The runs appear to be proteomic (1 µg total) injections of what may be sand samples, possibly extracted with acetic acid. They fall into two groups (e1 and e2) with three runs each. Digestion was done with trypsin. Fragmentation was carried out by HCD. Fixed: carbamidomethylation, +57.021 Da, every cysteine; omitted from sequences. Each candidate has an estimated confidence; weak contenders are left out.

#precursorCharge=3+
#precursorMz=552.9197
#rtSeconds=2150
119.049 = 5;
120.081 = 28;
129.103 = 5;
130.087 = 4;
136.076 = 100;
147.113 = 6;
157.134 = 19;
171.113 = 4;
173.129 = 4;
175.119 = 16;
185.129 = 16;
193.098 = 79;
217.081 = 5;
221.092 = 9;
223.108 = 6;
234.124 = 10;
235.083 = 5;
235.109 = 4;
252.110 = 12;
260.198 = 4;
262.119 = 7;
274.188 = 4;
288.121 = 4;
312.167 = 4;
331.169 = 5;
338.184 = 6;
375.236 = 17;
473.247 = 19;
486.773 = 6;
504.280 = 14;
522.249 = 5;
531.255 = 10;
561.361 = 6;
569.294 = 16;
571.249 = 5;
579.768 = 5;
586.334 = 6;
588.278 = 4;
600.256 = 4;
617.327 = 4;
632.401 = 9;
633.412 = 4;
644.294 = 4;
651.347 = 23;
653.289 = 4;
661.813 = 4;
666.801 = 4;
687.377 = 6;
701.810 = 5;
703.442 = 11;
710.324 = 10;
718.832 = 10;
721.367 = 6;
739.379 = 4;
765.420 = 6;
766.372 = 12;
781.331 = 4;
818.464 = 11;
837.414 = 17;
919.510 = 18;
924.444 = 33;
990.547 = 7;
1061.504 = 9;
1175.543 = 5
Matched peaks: 120.08 F immonium; 136.08 Y immonium; 175.12 y1; 193.10 a2; 221.09 b2; 234.12 int. NF-CO; 252.11 int. NH; 262.12 int. NF; 274.19 y2; 375.24 y3; 504.28 y4; 522.25 y9-H2O++; 531.26 y9++; 579.77 y10-NH3++; 588.28 y10++; 651.35 y5; 661.81 y11++; 710.32 y12-NH3++; 718.83 y12++; 766.37 y6; 837.41 y7; 924.44 y8; 1061.50 y9; 1175.54 y10
Proposed sequence: GYNFNHSADFETVR (confidence 99%)
Modified residues: none; Explained intensity: 62%; Bond coverage: 12 of 13; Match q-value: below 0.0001
Apparently also in the isolation window: LATDAASTILK/2 at m/z 552.32, with 147.11 y1; 185.13 b2; 260.20 y2; 561.36 y5; 632.40 y6; 818.46 y8; 919.51 y9; 990.55 y10